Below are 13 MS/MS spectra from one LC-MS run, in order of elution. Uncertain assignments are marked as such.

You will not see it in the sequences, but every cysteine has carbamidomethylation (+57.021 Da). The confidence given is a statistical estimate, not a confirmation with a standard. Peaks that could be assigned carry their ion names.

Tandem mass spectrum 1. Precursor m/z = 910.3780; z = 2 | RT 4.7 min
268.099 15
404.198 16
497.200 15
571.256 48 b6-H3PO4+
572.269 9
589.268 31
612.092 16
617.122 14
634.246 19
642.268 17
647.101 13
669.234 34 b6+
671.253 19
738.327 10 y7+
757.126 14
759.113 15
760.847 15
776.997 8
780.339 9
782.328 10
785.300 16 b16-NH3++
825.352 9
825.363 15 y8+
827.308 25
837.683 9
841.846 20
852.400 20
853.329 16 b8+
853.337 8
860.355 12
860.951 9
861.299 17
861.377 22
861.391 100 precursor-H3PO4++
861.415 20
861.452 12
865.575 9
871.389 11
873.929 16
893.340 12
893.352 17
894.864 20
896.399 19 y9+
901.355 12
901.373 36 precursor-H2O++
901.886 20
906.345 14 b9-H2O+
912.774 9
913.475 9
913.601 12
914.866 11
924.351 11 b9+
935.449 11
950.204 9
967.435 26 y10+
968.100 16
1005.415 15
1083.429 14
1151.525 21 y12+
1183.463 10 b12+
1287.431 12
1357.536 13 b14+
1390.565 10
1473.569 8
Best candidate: SSGRNS[Phospho]PSAASTSSNDSK [0.70] / SS[Phospho]GRNSPSAASTSSNDSK [0.10] / S[Phospho]SGRNSPSAASTSSNDSK [0.10]
Same sequence; the site is what is uncertain.

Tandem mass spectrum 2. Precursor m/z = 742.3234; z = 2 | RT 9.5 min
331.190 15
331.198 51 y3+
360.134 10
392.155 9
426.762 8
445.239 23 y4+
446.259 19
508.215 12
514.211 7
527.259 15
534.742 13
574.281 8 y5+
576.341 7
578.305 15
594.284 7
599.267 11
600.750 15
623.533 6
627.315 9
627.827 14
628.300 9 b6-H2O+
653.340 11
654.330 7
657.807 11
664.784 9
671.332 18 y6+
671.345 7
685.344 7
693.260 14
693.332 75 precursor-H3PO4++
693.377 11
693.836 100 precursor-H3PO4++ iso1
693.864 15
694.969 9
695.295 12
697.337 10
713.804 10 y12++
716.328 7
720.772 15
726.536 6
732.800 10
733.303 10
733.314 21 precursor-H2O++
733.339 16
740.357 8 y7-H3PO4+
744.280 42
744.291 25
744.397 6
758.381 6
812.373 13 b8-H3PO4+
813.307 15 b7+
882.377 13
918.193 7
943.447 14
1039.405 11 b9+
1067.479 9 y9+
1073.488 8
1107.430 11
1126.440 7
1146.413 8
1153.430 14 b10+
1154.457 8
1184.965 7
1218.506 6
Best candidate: GTEETKS[Phospho]PENPSK [0.90] / GTEET[Phospho]KSPENPSK [0.10]
Same sequence; the site is what is uncertain.
Mods: phosphorylation on S7
Calculated monoisotopic mass: 1482.6239 Da
Intensity explained: 41%
Stretches of unproven order: T2-E4, T5-S7, P11-K13

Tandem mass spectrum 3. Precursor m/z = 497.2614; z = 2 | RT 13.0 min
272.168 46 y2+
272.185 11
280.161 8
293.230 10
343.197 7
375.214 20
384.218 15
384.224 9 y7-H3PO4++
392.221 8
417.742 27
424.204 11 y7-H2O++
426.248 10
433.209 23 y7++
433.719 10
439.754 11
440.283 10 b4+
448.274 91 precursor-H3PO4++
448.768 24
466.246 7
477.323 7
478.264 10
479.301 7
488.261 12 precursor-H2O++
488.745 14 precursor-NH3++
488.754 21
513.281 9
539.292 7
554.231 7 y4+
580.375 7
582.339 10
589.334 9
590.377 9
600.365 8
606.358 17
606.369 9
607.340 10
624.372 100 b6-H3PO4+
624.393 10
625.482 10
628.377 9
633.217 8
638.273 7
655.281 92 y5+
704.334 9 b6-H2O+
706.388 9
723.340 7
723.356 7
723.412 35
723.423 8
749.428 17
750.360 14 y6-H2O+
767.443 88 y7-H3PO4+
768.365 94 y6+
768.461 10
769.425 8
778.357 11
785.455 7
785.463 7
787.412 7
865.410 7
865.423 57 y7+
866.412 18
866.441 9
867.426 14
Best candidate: KPLTTT[Phospho]PR [0.95]
Mods: phosphorylation on T6
Calculated monoisotopic mass: 992.5056 Da
Intensity explained: 56%
Stretches of unproven order: T5-T6, P7-R8

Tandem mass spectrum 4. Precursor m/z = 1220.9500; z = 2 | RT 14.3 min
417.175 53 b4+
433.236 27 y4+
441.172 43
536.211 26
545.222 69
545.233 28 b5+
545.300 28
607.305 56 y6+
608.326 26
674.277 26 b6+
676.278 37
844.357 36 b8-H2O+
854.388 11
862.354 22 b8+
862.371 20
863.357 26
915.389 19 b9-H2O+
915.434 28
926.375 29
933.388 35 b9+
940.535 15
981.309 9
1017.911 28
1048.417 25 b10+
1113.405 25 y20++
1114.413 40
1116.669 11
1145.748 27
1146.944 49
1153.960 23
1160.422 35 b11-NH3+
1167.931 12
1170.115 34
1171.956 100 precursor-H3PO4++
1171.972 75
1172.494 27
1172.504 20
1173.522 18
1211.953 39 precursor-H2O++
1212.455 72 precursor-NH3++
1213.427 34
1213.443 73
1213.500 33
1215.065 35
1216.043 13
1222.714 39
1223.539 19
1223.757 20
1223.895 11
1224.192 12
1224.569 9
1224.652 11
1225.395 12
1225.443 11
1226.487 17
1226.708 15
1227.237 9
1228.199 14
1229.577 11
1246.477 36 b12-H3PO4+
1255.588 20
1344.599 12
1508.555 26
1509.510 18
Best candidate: SQNSQESTADES[Phospho]EDDMSSQASK [0.80] / SQNSQESTADESEDDMS[Phospho]SQASK [0.05] / other [0.15]
Same sequence; the site is what is uncertain.

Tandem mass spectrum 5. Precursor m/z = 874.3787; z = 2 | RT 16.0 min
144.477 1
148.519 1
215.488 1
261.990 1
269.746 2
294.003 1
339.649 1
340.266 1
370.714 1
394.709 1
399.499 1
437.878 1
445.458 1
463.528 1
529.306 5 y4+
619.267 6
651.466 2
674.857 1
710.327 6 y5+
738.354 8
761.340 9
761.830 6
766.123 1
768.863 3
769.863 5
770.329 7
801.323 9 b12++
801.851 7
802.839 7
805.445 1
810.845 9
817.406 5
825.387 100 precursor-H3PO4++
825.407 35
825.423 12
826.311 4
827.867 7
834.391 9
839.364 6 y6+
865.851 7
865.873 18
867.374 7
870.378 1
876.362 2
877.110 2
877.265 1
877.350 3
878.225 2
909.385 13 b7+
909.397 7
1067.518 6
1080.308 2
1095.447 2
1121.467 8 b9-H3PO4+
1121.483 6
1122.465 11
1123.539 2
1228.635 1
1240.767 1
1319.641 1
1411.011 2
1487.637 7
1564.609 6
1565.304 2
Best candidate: NYCSLRDET[Phospho]PERK [0.90]
Mods: phosphorylation on T9
Calculated monoisotopic mass: 1746.7396 Da
Intensity explained: 36%
Stretches of unproven order: N1-D7, P10-R12

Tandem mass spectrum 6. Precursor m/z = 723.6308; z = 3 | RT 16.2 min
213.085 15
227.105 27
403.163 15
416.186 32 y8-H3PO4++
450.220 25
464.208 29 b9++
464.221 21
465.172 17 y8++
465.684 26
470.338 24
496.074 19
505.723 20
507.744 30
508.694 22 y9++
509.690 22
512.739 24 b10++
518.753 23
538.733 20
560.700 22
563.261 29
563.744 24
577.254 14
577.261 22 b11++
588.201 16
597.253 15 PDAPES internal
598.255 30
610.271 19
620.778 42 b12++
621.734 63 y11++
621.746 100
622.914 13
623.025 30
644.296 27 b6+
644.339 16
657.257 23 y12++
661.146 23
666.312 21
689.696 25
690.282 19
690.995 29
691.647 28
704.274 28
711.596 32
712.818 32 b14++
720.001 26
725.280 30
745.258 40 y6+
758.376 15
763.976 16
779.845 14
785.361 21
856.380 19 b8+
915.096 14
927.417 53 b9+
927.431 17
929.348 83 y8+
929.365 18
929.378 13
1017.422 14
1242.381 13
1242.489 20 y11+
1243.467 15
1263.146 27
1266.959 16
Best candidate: SRSEPSPDAPESPSSCS[Phospho]PSK [0.70] / SRSEPSPDAPESPSSCSPS[Phospho]K [0.15] / SRSEPSPDAPESPSS[Phospho]CSPSK [0.05]
Same sequence; the site is what is uncertain.

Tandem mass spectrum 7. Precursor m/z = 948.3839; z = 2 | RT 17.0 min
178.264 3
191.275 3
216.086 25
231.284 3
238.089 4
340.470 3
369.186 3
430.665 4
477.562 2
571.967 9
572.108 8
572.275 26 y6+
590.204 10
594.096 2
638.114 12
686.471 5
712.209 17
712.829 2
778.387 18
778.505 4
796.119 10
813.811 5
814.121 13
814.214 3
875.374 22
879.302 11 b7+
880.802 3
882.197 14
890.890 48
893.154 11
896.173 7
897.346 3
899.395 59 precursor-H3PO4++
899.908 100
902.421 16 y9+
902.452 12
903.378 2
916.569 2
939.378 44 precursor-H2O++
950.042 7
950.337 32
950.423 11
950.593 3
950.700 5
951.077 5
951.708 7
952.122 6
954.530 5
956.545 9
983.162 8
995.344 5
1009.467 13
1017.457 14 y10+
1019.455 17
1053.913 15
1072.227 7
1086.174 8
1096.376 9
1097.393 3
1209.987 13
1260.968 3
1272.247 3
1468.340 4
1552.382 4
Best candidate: S[Phospho]SSTRS[Phospho]IDTQTPGGADR [0.15] / S[Phospho]SS[Phospho]TRSIDTQTPGGADR [0.10] / S[Phospho]S[Phospho]STRSIDTQTPGGADR [0.10] / S[Phospho]SST[Phospho]RSIDTQTPGGADR [0.05] / other [0.60]
Same sequence; the site is what is uncertain.

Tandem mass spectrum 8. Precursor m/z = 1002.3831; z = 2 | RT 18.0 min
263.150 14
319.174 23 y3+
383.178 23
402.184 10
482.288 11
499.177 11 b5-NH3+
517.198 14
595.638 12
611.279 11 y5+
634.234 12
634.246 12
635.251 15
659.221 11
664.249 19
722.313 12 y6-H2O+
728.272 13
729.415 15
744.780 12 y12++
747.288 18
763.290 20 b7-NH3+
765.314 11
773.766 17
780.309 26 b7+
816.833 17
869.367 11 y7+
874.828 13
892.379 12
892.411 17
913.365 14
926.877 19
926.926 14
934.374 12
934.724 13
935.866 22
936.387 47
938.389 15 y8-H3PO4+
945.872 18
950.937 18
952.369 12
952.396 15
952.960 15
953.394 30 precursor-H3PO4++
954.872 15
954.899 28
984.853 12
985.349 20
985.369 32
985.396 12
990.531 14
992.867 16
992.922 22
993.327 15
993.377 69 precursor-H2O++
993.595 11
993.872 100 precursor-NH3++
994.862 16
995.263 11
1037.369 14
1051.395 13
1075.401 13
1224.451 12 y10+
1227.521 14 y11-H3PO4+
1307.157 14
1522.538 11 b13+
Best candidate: QQGSDYTSTS[Phospho]EEEYGSR [0.90] / QQGSDYTS[Phospho]TSEEEYGSR [0.05]
Same sequence; the site is what is uncertain.
Mods: phosphorylation on S10
Calculated monoisotopic mass: 2002.7429 Da
Intensity explained: 32%
Stretches of unproven order: Q1-D5, Y6-T7, S8-S10, G15-R17

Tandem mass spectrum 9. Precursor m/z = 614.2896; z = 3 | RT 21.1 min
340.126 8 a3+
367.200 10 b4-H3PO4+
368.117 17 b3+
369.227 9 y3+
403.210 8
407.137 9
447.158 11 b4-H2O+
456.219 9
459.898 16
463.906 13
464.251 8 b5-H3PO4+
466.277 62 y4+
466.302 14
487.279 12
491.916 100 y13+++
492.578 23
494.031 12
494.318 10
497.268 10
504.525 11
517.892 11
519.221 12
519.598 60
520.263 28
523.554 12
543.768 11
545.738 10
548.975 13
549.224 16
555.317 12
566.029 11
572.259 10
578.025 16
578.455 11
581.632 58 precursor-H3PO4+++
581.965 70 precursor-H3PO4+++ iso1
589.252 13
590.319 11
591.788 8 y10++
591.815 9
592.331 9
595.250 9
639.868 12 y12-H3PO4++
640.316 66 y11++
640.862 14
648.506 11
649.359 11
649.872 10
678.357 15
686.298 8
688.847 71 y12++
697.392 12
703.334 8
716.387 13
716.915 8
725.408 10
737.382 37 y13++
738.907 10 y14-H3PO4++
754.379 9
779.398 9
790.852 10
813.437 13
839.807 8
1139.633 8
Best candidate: S[Phospho]VTPPPPPRGQT[Phospho]PPPR [0.85] / SVT[Phospho]PPPPPRGQT[Phospho]PPPR [0.05]
Same sequence; the site is what is uncertain.
Mods: phosphorylation on S1 and phosphorylation on T12
Calculated monoisotopic mass: 1839.8434 Da
Intensity explained: 48%
Stretches of unproven order: S1-T3, P7-T12, P14-R16

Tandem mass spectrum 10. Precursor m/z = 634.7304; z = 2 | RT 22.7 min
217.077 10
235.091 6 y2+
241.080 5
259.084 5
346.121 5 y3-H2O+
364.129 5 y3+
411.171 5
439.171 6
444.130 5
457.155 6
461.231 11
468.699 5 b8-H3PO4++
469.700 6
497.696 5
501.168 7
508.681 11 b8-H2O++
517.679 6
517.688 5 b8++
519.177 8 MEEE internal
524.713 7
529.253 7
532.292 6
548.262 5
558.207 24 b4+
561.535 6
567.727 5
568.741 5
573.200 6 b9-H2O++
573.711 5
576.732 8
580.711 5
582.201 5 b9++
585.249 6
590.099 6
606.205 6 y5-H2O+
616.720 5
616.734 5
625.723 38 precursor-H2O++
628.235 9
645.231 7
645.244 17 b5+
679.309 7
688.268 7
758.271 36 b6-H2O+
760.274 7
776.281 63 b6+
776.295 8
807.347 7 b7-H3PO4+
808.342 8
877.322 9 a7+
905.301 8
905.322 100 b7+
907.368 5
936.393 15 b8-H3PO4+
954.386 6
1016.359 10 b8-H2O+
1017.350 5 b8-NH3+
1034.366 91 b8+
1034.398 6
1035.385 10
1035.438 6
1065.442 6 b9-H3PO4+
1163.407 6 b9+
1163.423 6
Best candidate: RS[Phospho]SFSMEEES [0.50] / RSS[Phospho]FSMEEES [0.45]
Same sequence; the site is what is uncertain.

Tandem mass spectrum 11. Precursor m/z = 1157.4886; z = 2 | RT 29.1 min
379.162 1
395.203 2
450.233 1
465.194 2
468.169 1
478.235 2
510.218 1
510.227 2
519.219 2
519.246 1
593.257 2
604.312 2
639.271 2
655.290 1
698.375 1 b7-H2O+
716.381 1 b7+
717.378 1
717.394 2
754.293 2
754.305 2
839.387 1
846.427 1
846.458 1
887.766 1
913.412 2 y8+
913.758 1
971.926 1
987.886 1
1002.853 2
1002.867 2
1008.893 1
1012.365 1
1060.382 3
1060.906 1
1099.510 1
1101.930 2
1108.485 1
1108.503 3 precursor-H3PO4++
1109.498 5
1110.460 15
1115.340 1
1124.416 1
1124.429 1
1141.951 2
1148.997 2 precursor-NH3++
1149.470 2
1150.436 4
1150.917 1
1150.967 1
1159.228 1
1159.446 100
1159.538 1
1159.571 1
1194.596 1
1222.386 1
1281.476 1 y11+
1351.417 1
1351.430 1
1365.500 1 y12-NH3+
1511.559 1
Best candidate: VSITSEVESTSNS[Phospho]PSSSS[Phospho]LQK [0.10] / VSITSEVESTSNS[Phospho]PSSS[Phospho]SLQK [0.10] / VSITSEVESTSNS[Phospho]PSS[Phospho]SSLQK [0.10] / VSITSEVESTSNS[Phospho]PS[Phospho]SSSLQK [0.05] / other [0.65]
Same sequence; the site is what is uncertain.

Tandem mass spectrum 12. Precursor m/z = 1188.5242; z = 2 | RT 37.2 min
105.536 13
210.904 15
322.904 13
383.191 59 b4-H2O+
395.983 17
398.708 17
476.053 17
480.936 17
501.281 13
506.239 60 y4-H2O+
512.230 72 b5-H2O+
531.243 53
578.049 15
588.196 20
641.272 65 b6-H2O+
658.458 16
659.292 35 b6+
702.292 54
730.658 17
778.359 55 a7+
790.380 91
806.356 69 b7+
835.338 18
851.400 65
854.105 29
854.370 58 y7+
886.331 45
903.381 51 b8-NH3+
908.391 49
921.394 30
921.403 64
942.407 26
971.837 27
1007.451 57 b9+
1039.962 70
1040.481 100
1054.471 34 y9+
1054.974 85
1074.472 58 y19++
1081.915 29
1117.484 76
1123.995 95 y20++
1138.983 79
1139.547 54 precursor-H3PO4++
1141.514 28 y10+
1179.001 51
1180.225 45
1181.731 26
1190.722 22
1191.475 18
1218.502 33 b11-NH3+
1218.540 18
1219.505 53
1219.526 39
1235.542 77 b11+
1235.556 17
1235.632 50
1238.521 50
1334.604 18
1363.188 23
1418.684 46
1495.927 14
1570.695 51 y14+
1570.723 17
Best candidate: EVATEEFNSDISLSDNTT[Phospho]PVK [0.75] / EVATEEFNSDISLSDNT[Phospho]TPVK [0.10] / other [0.15]
Same sequence; the site is what is uncertain.

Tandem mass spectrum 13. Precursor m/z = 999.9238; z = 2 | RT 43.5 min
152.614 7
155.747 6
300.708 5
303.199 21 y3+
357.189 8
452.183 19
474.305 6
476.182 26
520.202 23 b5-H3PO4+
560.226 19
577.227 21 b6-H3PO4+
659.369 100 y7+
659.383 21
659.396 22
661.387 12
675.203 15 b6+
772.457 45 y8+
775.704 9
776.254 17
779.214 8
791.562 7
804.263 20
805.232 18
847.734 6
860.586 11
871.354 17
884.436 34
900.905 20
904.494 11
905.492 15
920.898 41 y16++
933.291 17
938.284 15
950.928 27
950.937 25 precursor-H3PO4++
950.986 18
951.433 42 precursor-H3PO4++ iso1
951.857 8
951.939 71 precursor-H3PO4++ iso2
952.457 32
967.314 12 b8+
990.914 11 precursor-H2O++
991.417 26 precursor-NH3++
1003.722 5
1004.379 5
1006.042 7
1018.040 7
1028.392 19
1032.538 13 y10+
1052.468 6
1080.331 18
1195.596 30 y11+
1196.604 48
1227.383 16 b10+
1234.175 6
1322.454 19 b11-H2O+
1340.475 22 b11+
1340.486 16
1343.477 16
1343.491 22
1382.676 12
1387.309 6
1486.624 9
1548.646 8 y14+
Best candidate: TGYES[Phospho]GEYEMLGEGLGVK [0.90] / T[Phospho]GYESGEYEMLGEGLGVK [0.05]
Same sequence; the site is what is uncertain.
Mods: phosphorylation on S5
Calculated monoisotopic mass: 1997.8329 Da
Intensity explained: 46%
Stretches of unproven order: T1-G2, Y3-E4, S5-G6, E9-M10, G12-L15, G16-K18

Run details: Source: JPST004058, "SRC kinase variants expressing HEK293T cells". The material is from Homo sapiens. Experimental condition: strain: HEK293T; material: cell lysate; extract: TiO2 phosphopeptide enrichment; genotype: GFP only (control). The proteins had been digested by trypsin.